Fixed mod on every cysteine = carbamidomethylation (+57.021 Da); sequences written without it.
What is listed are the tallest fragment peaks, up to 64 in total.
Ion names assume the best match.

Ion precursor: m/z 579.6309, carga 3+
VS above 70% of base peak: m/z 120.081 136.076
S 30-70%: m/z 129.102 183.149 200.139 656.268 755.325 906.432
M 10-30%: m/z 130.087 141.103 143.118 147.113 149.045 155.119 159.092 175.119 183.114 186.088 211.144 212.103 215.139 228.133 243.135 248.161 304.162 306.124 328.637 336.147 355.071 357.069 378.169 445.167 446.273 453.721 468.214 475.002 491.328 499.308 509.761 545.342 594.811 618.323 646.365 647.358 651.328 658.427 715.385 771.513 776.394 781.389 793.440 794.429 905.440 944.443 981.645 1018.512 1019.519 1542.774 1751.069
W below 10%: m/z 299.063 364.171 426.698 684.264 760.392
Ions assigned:
175.12 → y1
304.16 → y2
618.32 → y5
781.39 → y6
944.44 → y7
499.31 → b5
646.37 → b6
793.44 → b7
776.39 → b7-NH3
651.33 → b11-NH3++
120.08 → F immonium
136.08 → Y immonium
Match: RALSAFFYYAKDER (near certain)
Mods: none
Precursor mass error: +1.5 ppm
Share of listed intensity explained: 27%
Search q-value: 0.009
Order not shown by the fragments: R1-A5, A10-D12

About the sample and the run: Proteins were digested with trypsin. Spectrometer: Q Exactive HF.